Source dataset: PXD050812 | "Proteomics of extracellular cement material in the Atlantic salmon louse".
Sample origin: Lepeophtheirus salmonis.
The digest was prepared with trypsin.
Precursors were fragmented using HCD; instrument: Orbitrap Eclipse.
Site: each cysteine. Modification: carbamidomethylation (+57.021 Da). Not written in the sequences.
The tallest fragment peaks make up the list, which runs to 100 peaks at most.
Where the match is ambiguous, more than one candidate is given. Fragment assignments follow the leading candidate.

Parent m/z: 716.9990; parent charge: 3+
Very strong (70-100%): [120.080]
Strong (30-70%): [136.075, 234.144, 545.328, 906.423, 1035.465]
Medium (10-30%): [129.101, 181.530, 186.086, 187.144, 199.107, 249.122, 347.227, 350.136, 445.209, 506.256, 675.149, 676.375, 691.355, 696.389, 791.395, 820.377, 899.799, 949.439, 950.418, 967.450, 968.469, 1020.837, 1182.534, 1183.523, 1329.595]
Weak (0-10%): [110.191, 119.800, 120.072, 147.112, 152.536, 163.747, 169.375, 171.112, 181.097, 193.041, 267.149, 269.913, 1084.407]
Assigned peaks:
  147.112 y1+
  234.144 y2+
  347.227 y3+
  545.328 y5+
  676.375 y6+
  791.395 y7+
  906.423 y8+
  1035.465 y9+
  1182.534 y10+
  1329.595 y11+
  350.136 b3+
  820.377 b8+
  967.450 b9+
  129.101 y1-H2O+
  445.209 b4-H2O+
  949.439 b9-H2O+
  950.418 b9-NH3+
  171.112 int. PT-CO
  181.097 int. PT-H2O
  186.086 int. GQ
  199.107 int. PT
  120.080 immonium F
  136.075 immonium Y
Likeliest peptide: EGYLATGQFFEDDMPTISK
Probability: 0.99
Modified residues: none
Molecular formula: C96H141N21O33S
Calculated mass: 2147.9721 Da
Share of listed intensity explained: 73%
Cleavages seen: 11 of 18
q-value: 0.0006
Neutral mass: 2147.975 Da
Residues the ladder does not order: E1-Y3, L4-Q8, P15-T16